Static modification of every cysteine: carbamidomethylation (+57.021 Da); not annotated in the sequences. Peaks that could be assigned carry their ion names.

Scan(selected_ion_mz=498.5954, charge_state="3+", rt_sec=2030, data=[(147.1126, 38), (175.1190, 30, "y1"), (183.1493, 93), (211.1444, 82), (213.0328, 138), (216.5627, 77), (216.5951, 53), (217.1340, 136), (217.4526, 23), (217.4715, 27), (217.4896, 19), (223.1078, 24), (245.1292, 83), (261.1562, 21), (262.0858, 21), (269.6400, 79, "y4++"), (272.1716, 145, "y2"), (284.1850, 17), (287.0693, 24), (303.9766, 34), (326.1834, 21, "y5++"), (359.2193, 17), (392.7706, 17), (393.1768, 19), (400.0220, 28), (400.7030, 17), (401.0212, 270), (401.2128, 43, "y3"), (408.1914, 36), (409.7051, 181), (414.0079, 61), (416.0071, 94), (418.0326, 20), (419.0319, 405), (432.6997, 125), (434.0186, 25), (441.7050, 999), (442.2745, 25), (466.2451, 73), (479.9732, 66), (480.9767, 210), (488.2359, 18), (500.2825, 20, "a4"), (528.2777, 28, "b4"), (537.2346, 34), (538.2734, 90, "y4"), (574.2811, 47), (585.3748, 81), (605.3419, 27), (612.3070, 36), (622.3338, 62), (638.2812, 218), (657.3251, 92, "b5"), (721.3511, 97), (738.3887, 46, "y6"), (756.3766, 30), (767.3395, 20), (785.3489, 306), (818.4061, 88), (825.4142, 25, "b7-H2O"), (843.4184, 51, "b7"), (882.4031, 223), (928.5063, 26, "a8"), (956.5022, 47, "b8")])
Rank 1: RLEEEVSLHEPR
How sure: good, 90%
Molecular formula: C63H104N20O22; Calculated monoisotopic mass: 1492.7634 Da; Mass error: +0.6 ppm; Bond coverage: 8 of 11; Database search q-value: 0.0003; From protein: Villin-like protein isoform X1 (vill, A0A8M9P642); Protein positions: 667-678; Organism: Danio rerio

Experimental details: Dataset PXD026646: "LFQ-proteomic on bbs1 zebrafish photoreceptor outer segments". Sample: Danio rerio. Conditions of this sample: material: photoreceptor outer segments (retina); genotype: wild type sibling; time: adult, 5 months; extract: sucrose gradient enriched outer segments. The digesting enzyme was trypsin. Which instrument and fragmentation? Q Exactive HF and HCD.